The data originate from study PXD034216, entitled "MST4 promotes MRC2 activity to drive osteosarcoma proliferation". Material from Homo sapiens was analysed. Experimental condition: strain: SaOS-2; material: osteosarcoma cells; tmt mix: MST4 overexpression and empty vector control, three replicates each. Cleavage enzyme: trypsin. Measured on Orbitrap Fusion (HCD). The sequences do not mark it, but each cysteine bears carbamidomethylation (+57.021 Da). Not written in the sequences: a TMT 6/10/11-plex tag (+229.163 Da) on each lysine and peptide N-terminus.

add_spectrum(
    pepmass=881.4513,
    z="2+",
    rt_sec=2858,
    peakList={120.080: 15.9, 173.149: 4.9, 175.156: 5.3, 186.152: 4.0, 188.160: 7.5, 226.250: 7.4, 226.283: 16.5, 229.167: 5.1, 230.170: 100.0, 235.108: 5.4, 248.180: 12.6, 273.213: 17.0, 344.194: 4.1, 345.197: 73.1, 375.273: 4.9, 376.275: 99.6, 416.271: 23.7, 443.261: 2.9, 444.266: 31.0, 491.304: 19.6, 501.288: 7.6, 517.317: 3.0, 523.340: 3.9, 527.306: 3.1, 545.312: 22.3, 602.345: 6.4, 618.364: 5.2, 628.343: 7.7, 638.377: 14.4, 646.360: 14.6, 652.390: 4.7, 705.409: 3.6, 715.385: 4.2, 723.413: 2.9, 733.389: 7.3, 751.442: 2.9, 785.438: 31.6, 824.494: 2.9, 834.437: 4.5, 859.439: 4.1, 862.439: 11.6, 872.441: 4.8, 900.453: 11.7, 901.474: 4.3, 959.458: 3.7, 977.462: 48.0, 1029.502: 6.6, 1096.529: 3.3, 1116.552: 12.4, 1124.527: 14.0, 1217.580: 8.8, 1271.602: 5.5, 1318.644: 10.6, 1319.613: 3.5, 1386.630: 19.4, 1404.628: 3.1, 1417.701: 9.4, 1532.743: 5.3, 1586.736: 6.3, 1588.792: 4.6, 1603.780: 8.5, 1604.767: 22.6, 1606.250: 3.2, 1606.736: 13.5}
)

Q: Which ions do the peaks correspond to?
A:
376.275: y1
491.304: y2
638.377: y3
785.438: y4
900.453: y5
1029.502: y6
1116.552: y7
1217.580: y8
1318.644: y9
1417.701: y10
345.197: b1
444.266: b2
545.312: b3
646.360: b4
733.389: b5
862.439: b6
977.462: b7
1124.527: b8
1271.602: b9
1386.630: b10
527.306: b3-H2O
628.343: b4-H2O
715.385: b5-H2O
959.458: b7-H2O
416.271: a2
517.317: a3
618.364: a4
834.437: a6
1096.529: a8
872.441: p-H2O++
120.080: imm(F)
230.170: intact tag

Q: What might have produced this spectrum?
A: DVTTSEDFFDK, probability 0.99

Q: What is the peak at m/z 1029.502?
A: Identity of m/z 1029.502: y6 - the last 6 residues (EDFFDK), charge 1+.

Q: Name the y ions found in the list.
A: y1, y2, y3, y4, y5, y6, y7, y8, y9 and y10.

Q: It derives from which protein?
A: Vacuolar protein sorting-associated protein 33A (VPS33A, Q96AX1), residues 363 to 373.